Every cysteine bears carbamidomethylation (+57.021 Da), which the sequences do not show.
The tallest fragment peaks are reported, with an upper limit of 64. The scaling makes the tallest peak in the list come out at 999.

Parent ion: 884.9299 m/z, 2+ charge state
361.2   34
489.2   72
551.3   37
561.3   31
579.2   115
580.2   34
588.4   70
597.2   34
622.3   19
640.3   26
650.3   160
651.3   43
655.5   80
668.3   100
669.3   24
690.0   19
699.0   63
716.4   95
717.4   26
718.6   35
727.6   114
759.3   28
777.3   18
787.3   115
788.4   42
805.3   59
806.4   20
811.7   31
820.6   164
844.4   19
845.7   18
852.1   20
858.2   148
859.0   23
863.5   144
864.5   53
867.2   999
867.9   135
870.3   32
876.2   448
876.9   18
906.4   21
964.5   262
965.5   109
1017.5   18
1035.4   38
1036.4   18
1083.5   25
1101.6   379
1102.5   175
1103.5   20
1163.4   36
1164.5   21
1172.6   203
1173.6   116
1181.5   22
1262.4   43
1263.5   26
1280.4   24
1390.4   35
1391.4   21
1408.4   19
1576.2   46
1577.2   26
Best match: EWGSHAHTFQVQSVR
Conf.: 99%
Alternatives: none
Theoretical neutral mass: 1767.8441 Da
Precursor mass error: +0.6 ppm
Bonds covered: 12 of 14
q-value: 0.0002
Taxon: Rattus norvegicus
Precursor neutral mass: 1767.845 Da
Residues the ladder does not order: S13-R15
Fragment matches:
361.2: y3
489.2: y4
551.3: y9^2+
579.2: b5-H2O
588.4: y5
597.2: b5
640.3: a6
650.3: b6-H2O
655.5: y11^2+
668.3: b6
669.3: b6 M+1
699.0: y12^2+
716.4: y6
717.4: y6 M+1
727.6: y13^2+
787.3: b7-H2O
788.4: b7-H2O M+1
805.3: b7
806.4: b7 M+1
820.6: y14^2+
863.5: y7
864.5: y7 M+1
876.2: precursor-H2O^2+
906.4: b8
964.5: y8
965.5: y8 M+1
1035.4: b9-H2O
1083.5: y9-H2O
1101.6: y9
1102.5: y9 M+1
1163.4: b10-H2O
1172.6: y10
1173.6: y10 M+1
1181.5: b10
1280.4: b11

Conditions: Sampled organism(s): Rattus norvegicus. The peptides result from digestion with trypsin. For these measurements the instrument was LTQ Orbitrap Velos. The fragment scans are low resolution (about ±0.5 m/z).